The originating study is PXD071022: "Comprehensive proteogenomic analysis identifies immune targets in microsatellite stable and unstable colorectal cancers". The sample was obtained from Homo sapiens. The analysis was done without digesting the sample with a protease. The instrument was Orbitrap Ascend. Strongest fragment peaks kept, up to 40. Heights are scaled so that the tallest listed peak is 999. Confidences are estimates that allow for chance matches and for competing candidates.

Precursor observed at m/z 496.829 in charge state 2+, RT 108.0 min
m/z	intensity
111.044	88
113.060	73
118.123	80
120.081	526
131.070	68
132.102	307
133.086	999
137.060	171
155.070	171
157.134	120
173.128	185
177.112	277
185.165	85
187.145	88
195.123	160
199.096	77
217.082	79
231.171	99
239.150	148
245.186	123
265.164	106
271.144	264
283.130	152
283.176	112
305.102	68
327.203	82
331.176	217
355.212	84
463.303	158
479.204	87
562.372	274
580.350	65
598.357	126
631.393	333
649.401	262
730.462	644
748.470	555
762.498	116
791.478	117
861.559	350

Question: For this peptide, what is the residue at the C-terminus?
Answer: Residue: leucine or isoleucine (L/I).

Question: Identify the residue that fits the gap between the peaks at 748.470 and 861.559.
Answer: The match is leucine or isoleucine (L/I): gap 113.089, residue mass 113.084.

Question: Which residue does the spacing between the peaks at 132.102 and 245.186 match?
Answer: The gap comes to 113.084. The residue that fits is leucine or isoleucine (L/I), residue mass 113.084.

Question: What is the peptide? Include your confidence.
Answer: VLLHVSVLL
P(correct): 99%

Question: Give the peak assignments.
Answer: 132.102 -> y1 | 185.165 -> a2 | 245.186 -> y2 | 463.303 -> b4 | 562.372 -> b5 | 631.393 -> b6-H2O | 649.401 -> b6 | 730.462 -> b7-H2O | 748.470 -> b7 | 861.559 -> b8

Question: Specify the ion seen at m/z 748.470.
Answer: The signal at m/z 748.470 is annotated b7: the first 7 residues (VLLHVSV), charge 1+.

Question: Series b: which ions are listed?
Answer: b4, b5, b6, b7 and b8.

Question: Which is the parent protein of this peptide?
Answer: Probable palmitoyltransferase ZDHHC24 (ZDHHC24, Q6UX98), residues 149 to 157.